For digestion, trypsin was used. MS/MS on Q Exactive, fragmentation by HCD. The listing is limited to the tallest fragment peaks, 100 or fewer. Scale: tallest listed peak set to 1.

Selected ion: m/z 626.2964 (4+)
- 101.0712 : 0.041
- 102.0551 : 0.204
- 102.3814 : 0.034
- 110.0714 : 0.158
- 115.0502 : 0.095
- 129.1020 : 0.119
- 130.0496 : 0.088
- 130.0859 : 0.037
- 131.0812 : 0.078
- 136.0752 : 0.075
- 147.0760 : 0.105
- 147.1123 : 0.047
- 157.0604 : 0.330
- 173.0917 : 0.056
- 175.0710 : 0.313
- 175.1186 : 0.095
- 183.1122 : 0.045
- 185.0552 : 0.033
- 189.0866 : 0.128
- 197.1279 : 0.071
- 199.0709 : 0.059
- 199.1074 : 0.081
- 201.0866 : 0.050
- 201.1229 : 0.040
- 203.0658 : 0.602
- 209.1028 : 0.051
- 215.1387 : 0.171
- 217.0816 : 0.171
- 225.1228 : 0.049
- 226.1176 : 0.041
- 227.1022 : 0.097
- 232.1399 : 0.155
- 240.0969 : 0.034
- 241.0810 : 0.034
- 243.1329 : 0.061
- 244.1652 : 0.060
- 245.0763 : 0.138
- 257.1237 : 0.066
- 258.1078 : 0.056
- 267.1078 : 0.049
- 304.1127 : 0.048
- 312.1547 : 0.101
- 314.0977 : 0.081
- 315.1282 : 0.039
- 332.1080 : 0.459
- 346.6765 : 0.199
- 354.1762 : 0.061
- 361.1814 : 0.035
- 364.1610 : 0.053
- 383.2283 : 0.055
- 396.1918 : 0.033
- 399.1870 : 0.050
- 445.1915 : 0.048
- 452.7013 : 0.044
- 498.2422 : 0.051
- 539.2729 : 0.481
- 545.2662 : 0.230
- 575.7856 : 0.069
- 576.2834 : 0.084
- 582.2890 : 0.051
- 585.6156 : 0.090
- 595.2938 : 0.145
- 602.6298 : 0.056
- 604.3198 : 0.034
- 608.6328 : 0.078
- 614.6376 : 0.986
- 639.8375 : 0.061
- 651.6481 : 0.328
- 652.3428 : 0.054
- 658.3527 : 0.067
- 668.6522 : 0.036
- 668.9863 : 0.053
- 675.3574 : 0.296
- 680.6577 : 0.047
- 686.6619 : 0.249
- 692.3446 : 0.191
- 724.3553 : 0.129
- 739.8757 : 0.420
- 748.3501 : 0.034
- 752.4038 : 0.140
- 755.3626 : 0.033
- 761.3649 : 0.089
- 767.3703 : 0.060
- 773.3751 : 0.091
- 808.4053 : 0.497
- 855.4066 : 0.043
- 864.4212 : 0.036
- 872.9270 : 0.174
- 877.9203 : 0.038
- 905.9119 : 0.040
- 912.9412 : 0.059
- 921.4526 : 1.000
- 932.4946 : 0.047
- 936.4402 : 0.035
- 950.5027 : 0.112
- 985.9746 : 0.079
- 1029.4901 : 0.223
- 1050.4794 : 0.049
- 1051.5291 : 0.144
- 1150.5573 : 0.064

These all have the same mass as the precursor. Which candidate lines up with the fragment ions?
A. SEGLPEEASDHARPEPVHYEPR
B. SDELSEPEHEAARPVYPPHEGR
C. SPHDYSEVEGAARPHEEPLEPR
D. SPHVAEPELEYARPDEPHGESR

Best fit: B
Number of matched b and y ions: 2 for A, 30 for B, 2 for C and 3 for D.

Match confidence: 0.99
Fragment annotation: 102.0551 = Imm-E, 110.0714 = Imm-H, 136.0752 = Imm-Y, 173.0917 = int EA-CO, 175.0710 = a2, 175.1186 = y1, 183.1122 = int LS-H2O, 185.0552 = b2-H2O, 189.0866 = int SE-CO, 197.1279 = int PV, 199.0709 = int SE-H2O, 199.1074 = int EP-CO, 201.0866 = int EA, 201.1229 = int LS, 203.0658 = b2, 215.1387 = int EL-CO, 217.0816 = int SE, 225.1228 = int EL-H2O, 227.1022 = int EP, 232.1399 = y2, 243.1329 = int EL, 245.0763 = int DE, 267.1078 = int EH, 304.1127 = a3, 314.0977 = b3-H2O, 332.1080 = b3, 346.6765 = y6++, 361.1814 = y3, 364.1610 = int PEH, 445.1915 = b4, 498.2422 = y4, 539.2729 = y14+++, 582.2890 = y15+++, 595.2938 = y5, 604.3198 = y10++, 614.6376 = y16+++, 639.8375 = y11++, 668.9863 = b18+++, 675.3574 = y12++, 686.6619 = y18+++, 692.3446 = y6, 724.3553 = y19+++, 739.8757 = y13++, 767.3703 = y20+++, 808.4053 = y14++, 855.4066 = y7, 864.4212 = y15-NH3++, 872.9270 = y15++, 905.9119 = b16++, 912.9412 = y16-NH3++, 921.4526 = y16++, 985.9746 = y17++, 1029.4901 = y18++, 1051.5291 = y9, 1150.5573 = y20++